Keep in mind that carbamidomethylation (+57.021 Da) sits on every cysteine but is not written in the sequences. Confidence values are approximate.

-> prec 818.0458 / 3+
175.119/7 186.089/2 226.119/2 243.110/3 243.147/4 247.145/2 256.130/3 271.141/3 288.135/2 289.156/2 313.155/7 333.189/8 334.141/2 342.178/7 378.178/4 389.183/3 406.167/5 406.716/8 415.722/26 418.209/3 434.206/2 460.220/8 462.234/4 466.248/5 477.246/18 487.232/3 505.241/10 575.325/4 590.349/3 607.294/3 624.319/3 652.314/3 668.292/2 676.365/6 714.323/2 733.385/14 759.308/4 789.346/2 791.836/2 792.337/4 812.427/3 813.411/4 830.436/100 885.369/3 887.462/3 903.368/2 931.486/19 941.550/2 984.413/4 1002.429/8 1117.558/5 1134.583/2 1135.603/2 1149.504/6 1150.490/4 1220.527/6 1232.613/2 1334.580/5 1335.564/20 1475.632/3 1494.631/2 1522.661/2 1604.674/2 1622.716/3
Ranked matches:
  SGSNEFHGSVFAN(+0.98)WTPGTLEGTR, 0.98
Mods: deamidation on N13
Molecular formula: C107H154N30O37
Monoisotopic mass: 2451.1091 Da
Mass error: +2.6 ppm
Bond coverage: 14 of 22
Measured neutral mass: 2451.116 Da
Labelled peaks:
175.119/7(y1) 186.089/2(unknown) 226.119/2(unknown) 243.110/3(unknown) 243.147/4(unknown) 247.145/2(VF internal) 256.130/3(TPG internal) 271.141/3(unknown) 288.135/2(WT internal) 289.156/2(unknown) 313.155/7(unknown) 333.189/8(y3) 334.141/2(FAN(+0.98) internal) 342.178/7(unknown) 378.178/4(unknown) 389.183/3(unknown) 406.167/5(unknown) 406.716/8(y8-H2O^2) 415.722/26(y8^2) 418.209/3(unknown) 434.206/2(unknown) 460.220/8(unknown) 462.234/4(y4) 466.248/5(y9^2) 477.246/18(unknown) 487.232/3(unknown) 505.241/10(unknown) 575.325/4(y5) 590.349/3(unknown) 607.294/3(unknown) 624.319/3(unknown) 652.314/3(y12^2) 668.292/2(b13^2) 676.365/6(y6) 714.323/2(unknown) 733.385/14(y7) 759.308/4(b7) 789.346/2(unknown) 791.836/2(unknown) 792.337/4(unknown) 812.427/3(y8-H2O) 813.411/4(y8-NH3) 830.436/100(y8) 885.369/3(unknown) 887.462/3(unknown) 903.368/2(b9) 931.486/19(y9) 941.550/2(unknown) 984.413/4(b10-H2O) 1002.429/8(b10) 1117.558/5(y10) 1134.583/2(unknown) 1135.603/2(unknown) 1149.504/6(b11) 1150.490/4(unknown) 1220.527/6(b12) 1232.613/2(y11) 1334.580/5(unknown) 1335.564/20(b13) 1475.632/3(unknown) 1494.631/2(unknown) 1522.661/2(unknown) 1604.674/2(b15-H2O) 1622.716/3(b15)

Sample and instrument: Sample: Myxococcus xanthus DK 1622. The sample: strain: DK1622 derivative. Protease used: trypsin. The measurements were made on Q Exactive.